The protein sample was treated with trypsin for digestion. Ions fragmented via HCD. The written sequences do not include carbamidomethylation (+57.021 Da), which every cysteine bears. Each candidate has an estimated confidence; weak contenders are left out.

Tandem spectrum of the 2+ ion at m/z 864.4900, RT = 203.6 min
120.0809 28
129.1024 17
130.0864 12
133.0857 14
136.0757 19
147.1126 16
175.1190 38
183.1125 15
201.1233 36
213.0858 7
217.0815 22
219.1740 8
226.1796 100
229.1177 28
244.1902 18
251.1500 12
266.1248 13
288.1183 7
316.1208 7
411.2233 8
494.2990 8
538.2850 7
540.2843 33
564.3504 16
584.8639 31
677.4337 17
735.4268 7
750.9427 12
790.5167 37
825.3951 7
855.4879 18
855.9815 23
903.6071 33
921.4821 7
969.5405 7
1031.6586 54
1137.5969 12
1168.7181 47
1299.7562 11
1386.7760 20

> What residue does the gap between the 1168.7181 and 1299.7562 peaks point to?
Taking the difference yields 131.0381, in agreement with methionine (M), residue mass 131.0405.

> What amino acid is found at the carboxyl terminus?
Arginine (R).

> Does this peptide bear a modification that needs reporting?
Negative.

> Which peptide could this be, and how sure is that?
EVLSMHQILLYLLR [near certain]

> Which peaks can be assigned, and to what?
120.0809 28 ?
129.1024 17 ?
130.0864 12 ?
133.0857 14 ?
136.0757 19 immonium Y
147.1126 16 ?
175.1190 38 y1
183.1125 15 ?
201.1233 36 a2
213.0858 7 ?
217.0815 22 ?
219.1740 8 ?
226.1796 100 ?
229.1177 28 b2
244.1902 18 ?
251.1500 12 ?
266.1248 13 int. HQ
288.1183 7 ?
316.1208 7 ?
411.2233 8 b4-H2O
494.2990 8 ?
538.2850 7 ?
540.2843 33 ?
564.3504 16 y4
584.8639 31 y9++
677.4337 17 y5
735.4268 7 ?
750.9427 12 ?
790.5167 37 y6
825.3951 7 b7
855.4879 18 precursor-H2O++
855.9815 23 precursor-NH3++
903.6071 33 y7
921.4821 7 ?
969.5405 7 ?
1031.6586 54 y8
1137.5969 12 ?
1168.7181 47 y9
1299.7562 11 y10
1386.7760 20 ?

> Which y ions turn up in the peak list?
y1, y4, y5, y6, y7, y8, y9 and y10.

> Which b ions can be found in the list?
b2 and b7.

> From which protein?
Ribonuclease 3 (DROSHA, Q9NRR4), residues 695 to 708.

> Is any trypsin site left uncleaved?
No, none.